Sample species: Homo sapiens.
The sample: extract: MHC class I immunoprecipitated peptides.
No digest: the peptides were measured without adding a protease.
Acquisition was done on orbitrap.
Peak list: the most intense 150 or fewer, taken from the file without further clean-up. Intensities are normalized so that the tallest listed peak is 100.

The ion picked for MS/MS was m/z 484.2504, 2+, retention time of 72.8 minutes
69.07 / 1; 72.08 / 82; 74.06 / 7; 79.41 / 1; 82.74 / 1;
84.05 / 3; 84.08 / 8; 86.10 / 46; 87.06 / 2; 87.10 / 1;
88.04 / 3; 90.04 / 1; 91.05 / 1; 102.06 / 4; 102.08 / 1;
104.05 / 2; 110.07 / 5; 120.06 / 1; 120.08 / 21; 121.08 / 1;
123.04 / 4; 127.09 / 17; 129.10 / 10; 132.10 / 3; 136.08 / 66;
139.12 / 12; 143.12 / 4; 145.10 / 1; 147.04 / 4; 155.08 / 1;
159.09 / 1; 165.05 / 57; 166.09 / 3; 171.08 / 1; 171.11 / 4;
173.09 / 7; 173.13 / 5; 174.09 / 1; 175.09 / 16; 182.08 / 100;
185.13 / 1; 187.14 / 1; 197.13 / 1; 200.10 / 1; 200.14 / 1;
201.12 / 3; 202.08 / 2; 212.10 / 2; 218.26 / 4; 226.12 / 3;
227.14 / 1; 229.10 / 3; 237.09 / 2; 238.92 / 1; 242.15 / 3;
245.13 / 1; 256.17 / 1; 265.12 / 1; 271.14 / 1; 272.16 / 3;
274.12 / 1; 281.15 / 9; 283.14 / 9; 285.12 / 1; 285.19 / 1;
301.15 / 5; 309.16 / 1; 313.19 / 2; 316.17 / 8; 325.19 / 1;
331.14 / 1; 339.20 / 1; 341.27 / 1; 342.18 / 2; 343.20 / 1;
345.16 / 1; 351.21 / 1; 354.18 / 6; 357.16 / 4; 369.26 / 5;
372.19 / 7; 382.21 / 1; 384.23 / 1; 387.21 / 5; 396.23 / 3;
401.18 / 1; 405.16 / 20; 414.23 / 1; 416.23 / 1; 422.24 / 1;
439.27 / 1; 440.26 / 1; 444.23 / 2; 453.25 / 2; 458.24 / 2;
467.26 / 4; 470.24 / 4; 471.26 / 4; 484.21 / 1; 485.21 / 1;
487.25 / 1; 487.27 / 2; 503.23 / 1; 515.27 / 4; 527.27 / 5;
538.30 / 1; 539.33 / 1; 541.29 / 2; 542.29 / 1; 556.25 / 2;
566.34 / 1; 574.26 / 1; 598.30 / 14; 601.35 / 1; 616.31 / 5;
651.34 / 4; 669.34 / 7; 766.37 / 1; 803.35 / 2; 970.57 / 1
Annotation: y1 +Y at 182.08, y2 +V at 281.15, b3 +AML at 316.17, b4 +A at 387.21, b5 +G at 444.23, b6 +A at 515.27, b7 +T at 616.31, b7-H2O at 598.30, b8-H2O at 669.34, a2 at 175.09, a5 at 416.23, a6 at 487.27, AV-CO internal at 143.12, AT-CO internal at 145.10, AT-H2O internal at 155.08, AV internal at 171.11, AT internal at 173.09, LA internal at 185.13, AGA internal at 200.10, LAG internal at 242.15, ML internal at 245.13, TAV internal at 272.16, AGAT internal at 301.15, LAGA internal at 313.19, imm(V) at 72.08, imm(T) at 74.06, imm(L/I) at 86.10, imm(M) at 104.05, imm(Y) at 136.08, imm(L/I) iso1 at 87.10
Match: AMLAGATAVY (very high)
Molecular formula: C43H70N10O13S | Theoretical neutral mass: 966.4845 Da | Error: +1.9 ppm | Share of listed intensity explained: 57% | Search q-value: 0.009 | Protein: DNA repair protein RAD50 (RAD50, Q92878) | Measured neutral mass: 966.486 Da | Stretches of unproven order: A1-L3